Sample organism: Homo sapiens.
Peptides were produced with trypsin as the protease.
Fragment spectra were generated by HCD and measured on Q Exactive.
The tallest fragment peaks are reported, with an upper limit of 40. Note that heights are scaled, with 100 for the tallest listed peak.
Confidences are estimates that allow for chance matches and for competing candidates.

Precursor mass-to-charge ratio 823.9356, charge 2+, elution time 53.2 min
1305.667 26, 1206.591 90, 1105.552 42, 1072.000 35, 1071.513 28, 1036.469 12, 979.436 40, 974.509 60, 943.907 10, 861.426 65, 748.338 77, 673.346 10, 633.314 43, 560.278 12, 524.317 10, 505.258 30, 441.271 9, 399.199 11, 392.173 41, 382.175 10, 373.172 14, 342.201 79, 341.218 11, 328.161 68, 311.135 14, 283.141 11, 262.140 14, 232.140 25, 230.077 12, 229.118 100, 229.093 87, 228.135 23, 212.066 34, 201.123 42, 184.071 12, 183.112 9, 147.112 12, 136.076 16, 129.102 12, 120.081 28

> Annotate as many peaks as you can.
232.140 = y2+, 392.173 = y3+, 505.258 = y4+, 633.314 = y5+, 748.338 = y6+, 861.426 = y7+, 974.509 = y8+, 1105.552 = y9+, 1206.591 = y10+, 1305.667 = y11+, 229.118 = b2+, 342.201 = b3+, 441.271 = b4+, 201.123 = a2+

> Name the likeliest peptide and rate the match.
N(+0.98)LLVTMLIDQLC(+57.02)GR
Confidence: very strong

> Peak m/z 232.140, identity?
m/z 232.140 is due to y2+, that is, the last 2 residues (GR), charge 1+.

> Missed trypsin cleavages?
Missed cleavages: none.

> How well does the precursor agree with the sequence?
Against the calculated m/z of 823.9339, the error is +2.1 ppm.

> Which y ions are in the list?
y2, y3, y4, y5, y6, y7, y8, y9, y10 and y11.